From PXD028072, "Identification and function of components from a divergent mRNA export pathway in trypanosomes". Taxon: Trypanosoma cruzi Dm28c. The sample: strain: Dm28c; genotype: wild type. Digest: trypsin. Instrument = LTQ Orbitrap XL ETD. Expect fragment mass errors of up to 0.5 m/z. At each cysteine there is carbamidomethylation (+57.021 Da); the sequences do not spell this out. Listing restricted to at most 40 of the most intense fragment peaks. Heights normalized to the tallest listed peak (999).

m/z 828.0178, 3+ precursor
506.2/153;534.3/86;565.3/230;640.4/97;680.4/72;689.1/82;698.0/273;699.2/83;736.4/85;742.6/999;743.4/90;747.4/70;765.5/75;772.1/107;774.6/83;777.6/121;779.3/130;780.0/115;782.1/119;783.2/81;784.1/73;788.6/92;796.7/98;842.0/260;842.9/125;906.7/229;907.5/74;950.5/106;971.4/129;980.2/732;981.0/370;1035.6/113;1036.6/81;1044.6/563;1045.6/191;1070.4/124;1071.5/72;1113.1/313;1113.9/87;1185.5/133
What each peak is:
| m/z | ion |
|---|---|
| 565.3 | y4 |
| 680.4 | y5 |
| 971.4 | y7 |
| 1070.4 | y8 |
| 1185.5 | y9 |
| 777.6 | y12^2 |
| 842.0 | y13^2 |
| 906.7 | y14^2 |
| 980.2 | y15^2 |
| 1044.6 | y16^2 |
| 1113.1 | y17^2 |
| 742.6 | y17^3 |
| 1035.6 | y16-18^2 |
| 506.2 | b4-18 |
| 698.0 | b11-18^2 |
| 747.4 | b12-18^2 |
| 950.5 | b15-18^2 |
| 640.4 | b10-18^2 or b15^3 |
| 1071.5 | y8 13C |
Sequence: EQHEFEERPDDVCMDNLYR
Reliability: almost certain
Monoisotopic mass: 2481.0325 Da; Matched intensity: 67%; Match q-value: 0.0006; Precursor neutral mass: 2481.032 Da; Order not shown by the fragments: E1-Q2, R8-D10, C13-M14, N16-R19